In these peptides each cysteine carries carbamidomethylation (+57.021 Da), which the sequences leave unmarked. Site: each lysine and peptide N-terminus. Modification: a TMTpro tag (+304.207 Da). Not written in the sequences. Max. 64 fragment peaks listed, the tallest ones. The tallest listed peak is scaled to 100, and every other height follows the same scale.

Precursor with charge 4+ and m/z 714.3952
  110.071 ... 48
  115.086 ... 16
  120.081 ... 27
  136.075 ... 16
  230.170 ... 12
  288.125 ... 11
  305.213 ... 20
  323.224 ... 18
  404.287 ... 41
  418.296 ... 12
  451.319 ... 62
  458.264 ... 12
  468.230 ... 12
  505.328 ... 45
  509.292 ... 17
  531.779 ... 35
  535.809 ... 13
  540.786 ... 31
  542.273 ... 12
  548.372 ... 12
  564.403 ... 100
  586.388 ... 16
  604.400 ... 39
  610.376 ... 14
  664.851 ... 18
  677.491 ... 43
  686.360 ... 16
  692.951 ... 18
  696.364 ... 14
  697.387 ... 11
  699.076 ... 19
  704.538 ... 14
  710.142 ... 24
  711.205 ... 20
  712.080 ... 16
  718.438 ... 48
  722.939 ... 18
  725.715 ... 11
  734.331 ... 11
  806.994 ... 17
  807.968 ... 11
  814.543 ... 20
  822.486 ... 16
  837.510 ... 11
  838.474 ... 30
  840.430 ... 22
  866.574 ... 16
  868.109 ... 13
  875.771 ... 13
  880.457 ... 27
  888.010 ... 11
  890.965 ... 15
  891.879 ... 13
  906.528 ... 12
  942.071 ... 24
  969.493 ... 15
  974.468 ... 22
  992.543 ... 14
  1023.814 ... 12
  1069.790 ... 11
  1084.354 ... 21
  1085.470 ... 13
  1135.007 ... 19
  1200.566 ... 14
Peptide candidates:
#1 VTVNTNM(+15.99)VDLNDYLQHILK: 0.99
Mods: oxidation on M7 | Chemical formula: C114[13C]14H210N28[15N]4O38S | Error: -1.4 ppm | Matched intensity: 42%
Ions assigned: 110.071 [imm(H)] | 136.075 [imm(Y)] | 305.213 [cleaved tag] | 404.287 [b1] | 451.319 [y1] | 505.328 [b2] | 542.273 [int(YLQH)] | 564.403 [y2] | 586.388 [b3-H2O] | 604.400 [b3] | 677.491 [y3] | 710.142 [parent-NH3(4+)] | 718.438 [b4] | 814.543 [y4] | 838.474 [y11(2+)] | 888.010 [y12(2+)]

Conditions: The sample under study is from Homo sapiens. Sample details: run type: fraction series; material: spinal cord tissue; extract: high-pH reversed-phase peptide fraction; fraction: 24. Protease: trypsin. Spectra from Orbitrap Astral, fragmentation method HCD.